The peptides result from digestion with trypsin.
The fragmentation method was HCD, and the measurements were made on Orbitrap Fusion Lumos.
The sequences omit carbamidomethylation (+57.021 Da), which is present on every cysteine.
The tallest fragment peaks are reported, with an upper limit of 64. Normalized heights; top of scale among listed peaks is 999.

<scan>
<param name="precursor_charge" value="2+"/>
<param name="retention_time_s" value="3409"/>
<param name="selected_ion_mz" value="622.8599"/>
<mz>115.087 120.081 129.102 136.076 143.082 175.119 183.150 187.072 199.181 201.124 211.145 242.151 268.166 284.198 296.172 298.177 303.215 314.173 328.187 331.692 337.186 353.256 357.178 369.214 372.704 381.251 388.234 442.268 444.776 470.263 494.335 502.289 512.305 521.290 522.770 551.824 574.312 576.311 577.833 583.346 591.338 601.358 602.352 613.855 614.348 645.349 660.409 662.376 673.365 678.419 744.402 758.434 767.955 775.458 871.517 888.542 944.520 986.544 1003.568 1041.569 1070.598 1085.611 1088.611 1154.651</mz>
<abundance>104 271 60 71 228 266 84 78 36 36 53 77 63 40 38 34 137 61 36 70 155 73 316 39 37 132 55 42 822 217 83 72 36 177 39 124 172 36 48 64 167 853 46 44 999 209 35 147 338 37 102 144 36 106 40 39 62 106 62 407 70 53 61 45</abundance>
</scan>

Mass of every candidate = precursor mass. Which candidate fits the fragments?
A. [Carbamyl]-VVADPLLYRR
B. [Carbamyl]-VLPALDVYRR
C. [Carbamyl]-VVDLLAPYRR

Candidate C: [Carbamyl]-VVDLLAPYRR.

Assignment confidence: highly likely, 85%
Fragment annotation: {"y1 +R": 175.12, "y4 +PYR": 591.34, "y5 +A": 662.38, "y5++": 331.69, "y6 +L": 775.46, "y6++": 388.23, "y7 +L": 888.54, "y7++": 444.78, "y8 +D": 1003.57, "y8++": 502.29, "y9++ +V": 551.82, "b1 +[Carbamyl]-V": 143.08, "b2 +V": 242.15, "b3 +D": 357.18, "b4 +L": 470.26, "b5 +L": 583.35, "b9": 1070.60, "y4-NH3": 574.31, "y5-NH3": 645.35, "y6-NH3": 758.43, "y7-NH3": 871.52, "y8-NH3": 986.54, "y9-NH3": 1085.61, "a1": 115.09, "a4": 442.27, "parent-H2O++": 613.86, "parent-NH3++": 614.35, "int. VDL": 328.19, "Imm-Y": 136.08}